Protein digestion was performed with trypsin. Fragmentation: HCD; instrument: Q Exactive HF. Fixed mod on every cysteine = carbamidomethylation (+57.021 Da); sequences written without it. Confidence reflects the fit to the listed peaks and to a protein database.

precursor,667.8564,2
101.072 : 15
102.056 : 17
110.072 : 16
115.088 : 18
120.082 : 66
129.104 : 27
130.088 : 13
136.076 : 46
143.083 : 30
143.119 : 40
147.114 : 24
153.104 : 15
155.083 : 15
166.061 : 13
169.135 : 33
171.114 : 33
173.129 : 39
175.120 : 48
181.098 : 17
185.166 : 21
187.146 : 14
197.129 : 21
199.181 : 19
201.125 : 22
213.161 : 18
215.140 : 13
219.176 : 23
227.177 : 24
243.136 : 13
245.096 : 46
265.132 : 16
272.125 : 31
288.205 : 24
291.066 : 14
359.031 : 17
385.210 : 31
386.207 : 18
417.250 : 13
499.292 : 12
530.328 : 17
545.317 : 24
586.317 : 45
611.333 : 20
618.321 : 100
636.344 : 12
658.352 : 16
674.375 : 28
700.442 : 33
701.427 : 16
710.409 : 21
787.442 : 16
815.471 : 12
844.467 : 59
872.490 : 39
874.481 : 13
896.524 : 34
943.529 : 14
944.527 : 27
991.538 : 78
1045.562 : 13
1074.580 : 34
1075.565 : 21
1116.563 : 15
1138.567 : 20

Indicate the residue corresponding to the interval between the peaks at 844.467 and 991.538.
The observed gap, 147.071, agrees with the residue mass of phenylalanine (F), 147.068.

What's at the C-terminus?
It is arginine (R).

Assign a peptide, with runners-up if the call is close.
VPM(ox)FGLEAIWR
Confidence in the match: 0.99

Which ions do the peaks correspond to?
175.120 = y1, 545.317 = y4, 674.375 = y5, 787.442 = y6, 844.467 = y7, 991.538 = y8, 1138.567 = y9, 618.321 = y10++, 197.129 = b2, 1074.580 = y9-CH4SO, 586.317 = y10-CH4SO++, 169.135 = a2, 102.056 = imm(E), 120.082 = imm(F)
Probable second peptide in the scan: AAELIANSLATAGDGLIELR (3+), giving 143.083 = b2, 272.125 = b3, 288.205 = y2, 385.210 = b4, 530.328 = y4, 700.442 = y6, 872.490 = y8, 943.529 = y9